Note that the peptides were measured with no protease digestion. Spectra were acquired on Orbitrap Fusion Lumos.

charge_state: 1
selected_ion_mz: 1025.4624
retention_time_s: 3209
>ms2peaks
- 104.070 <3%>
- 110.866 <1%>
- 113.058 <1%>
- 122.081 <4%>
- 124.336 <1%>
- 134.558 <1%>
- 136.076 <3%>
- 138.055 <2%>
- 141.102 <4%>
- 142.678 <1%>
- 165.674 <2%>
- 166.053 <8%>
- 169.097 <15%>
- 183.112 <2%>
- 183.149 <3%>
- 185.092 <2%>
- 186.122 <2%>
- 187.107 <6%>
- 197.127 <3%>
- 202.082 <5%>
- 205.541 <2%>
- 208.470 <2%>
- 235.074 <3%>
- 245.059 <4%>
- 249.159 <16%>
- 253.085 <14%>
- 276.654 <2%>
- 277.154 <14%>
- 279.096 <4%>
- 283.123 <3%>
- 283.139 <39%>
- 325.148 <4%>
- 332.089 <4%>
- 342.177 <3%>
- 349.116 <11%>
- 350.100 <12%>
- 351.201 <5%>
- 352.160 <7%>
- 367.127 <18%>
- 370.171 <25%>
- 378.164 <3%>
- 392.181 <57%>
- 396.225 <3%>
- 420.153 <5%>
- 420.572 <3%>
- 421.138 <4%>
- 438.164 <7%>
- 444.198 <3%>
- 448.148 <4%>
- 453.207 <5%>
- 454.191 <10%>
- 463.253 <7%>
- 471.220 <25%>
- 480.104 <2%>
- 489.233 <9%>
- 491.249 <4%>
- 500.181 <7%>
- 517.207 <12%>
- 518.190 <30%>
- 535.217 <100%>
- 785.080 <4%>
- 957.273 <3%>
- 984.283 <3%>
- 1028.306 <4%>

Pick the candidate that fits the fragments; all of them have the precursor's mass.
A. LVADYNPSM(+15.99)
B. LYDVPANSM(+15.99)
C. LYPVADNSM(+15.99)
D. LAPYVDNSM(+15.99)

B, LYDVPANSM(+15.99).

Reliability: near certain, 99%
Annotation: y(5) 535.217, b(3) 392.181, internal PAN 283.139, y(5)-NH3 518.190, internal PANS 370.171, y(5)-CH4SO 471.220, y(3) 367.127, a(2) 249.159, internal PA 169.097, b(2) 277.154, y(2) 253.085, y(5)-H2O 517.207, y(3)-H2O 349.116, y(1) 166.053, y(4) 438.164, a(4) 463.253, y(4)-H2O 420.153, internal NS 202.082, internal YD 279.096, b(4) 491.249, internal PA-CO 141.102, y(4)-NH3 421.138, internal VP 197.127, immonium Y 136.076, y(2)-H2O 235.074, internal YDV 378.164